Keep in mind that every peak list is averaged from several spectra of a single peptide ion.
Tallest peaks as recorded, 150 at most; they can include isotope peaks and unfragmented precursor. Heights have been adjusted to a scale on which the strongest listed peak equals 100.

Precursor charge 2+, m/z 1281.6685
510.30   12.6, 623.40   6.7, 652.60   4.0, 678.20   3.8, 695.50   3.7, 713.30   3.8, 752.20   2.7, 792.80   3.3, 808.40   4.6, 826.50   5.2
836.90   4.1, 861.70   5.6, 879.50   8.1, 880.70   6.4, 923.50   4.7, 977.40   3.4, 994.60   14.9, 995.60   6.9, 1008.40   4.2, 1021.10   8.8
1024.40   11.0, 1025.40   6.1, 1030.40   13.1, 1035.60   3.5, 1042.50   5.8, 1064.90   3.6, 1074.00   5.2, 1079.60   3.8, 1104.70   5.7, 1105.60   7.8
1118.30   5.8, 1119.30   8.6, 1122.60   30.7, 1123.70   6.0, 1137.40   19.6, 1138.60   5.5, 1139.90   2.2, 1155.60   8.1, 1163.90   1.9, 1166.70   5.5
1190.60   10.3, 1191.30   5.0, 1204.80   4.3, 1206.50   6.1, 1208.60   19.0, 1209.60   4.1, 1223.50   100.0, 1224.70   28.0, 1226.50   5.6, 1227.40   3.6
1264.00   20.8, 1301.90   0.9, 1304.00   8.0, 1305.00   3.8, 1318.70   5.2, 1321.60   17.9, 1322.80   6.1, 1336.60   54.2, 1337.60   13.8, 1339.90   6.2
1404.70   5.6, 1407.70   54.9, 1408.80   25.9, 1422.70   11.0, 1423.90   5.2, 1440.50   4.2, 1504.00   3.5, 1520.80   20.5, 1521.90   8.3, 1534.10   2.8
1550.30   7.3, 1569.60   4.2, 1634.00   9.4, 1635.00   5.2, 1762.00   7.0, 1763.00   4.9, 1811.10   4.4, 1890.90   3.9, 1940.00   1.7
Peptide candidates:
1) ETVSSPAEQLLALTQNQEISLYK	99%
Modifications: none
Explained intensity: 73%
Bond coverage: 14 of 22
Protein: UPF0743 protein C215.06c (SPBC215.06c, O94311)
Location: 117-139
Order not fixed by the main ion series: E1-T2, V3-S5, P6-A7, N16-Q17, S20-K23
Peak annotations:
510.30,y4
623.40,y5
994.60,y8
995.60,y8 iso1
1021.10,y18-H2O^2
1024.40,b10-H2O
1030.40,y18^2
1042.50,b10
1104.70,y9-H2O
1105.60,y9-NH3
1122.60,y9
1123.70,y9 iso1
1137.40,b11-H2O
1155.60,b11
1166.70,y21^2
1208.60,b12-H2O
1223.50,y10
1224.70,y10 iso1
1226.50,b12
1227.40,b12 iso1
1318.70,y11-H2O
1321.60,b13-H2O
1336.60,y11
1337.60,y11 iso1
1339.90,b13
1407.70,y12
1408.80,y12 iso1
1422.70,b14-H2O
1520.80,y13
1521.90,y13 iso1
1634.00,y14
1635.00,y14 iso1
1762.00,y15
1763.00,y15 iso1
1811.10,b17
1890.90,y16
1940.00,b18

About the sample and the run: The sample originates from Schizosaccharomyces pombe. Tandem mass spectra were obtained by CID. MS2 resolution: low (0.5 m/z tolerance).